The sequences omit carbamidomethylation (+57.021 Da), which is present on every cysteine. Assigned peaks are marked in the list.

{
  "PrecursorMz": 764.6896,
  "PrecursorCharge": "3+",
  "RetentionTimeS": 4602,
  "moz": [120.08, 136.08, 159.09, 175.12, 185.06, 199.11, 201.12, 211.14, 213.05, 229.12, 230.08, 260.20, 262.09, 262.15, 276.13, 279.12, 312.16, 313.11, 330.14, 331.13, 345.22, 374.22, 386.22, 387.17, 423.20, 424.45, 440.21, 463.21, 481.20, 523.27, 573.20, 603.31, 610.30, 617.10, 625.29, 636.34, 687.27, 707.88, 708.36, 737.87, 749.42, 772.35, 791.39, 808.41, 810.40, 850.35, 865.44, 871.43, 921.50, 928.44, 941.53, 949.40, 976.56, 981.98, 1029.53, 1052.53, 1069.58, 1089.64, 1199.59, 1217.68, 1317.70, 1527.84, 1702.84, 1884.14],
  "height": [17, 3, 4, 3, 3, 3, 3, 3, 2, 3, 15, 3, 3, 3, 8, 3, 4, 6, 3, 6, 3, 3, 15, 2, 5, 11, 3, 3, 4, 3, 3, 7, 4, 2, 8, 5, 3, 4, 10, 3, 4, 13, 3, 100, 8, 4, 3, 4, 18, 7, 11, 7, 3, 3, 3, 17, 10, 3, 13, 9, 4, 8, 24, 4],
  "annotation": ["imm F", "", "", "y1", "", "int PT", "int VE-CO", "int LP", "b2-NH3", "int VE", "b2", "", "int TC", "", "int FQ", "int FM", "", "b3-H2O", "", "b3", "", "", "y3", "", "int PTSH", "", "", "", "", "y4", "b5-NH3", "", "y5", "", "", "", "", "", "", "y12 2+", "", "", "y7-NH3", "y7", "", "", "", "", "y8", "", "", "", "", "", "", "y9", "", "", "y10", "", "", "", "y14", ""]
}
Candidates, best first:
1. DNTCVVEFQFMLPTSHPNR	99%
PTMs: only the fixed ones
Chemical formula: C99H150N28O31S2
Error: +0.3 ppm
Explained intensity: 59%
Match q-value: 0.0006
Order not fixed by the main ion series: D1-N2, C4-V5, V6-E7, F8-Q9, P13-T14, P17-N18

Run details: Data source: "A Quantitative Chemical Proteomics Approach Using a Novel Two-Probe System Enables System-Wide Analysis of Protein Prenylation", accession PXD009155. Organisms in this study: Homo sapiens and Mus musculus. The protease here was trypsin. The instrument used was Q Exactive.